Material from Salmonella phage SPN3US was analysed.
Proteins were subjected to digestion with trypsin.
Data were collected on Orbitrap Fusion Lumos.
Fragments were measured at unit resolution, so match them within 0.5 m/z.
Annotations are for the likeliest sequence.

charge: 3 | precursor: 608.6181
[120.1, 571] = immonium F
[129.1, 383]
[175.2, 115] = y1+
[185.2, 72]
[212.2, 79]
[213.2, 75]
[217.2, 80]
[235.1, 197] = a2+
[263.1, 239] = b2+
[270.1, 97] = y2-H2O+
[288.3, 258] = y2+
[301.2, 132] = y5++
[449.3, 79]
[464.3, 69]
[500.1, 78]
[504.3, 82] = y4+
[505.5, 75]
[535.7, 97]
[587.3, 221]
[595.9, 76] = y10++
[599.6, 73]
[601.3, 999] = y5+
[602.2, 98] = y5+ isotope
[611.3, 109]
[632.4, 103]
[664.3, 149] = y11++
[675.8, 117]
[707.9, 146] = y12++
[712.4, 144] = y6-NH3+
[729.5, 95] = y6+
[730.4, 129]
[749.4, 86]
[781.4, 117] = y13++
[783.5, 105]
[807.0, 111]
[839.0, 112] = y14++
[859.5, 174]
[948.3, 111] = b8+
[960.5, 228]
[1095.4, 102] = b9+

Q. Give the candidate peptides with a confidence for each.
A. FDFSHNEAM(ox)KPSEIR
P(correct): 0.99

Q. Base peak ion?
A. m/z 601.3, ion y5+, the last 5 residues (PSEIR), charge 1+.

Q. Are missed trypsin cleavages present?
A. Missed cleavages: none.

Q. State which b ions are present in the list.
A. b2, b8 and b9.

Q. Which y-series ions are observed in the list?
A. y1, y2, y4, y5, y6, y10, y11, y12, y13 and y14.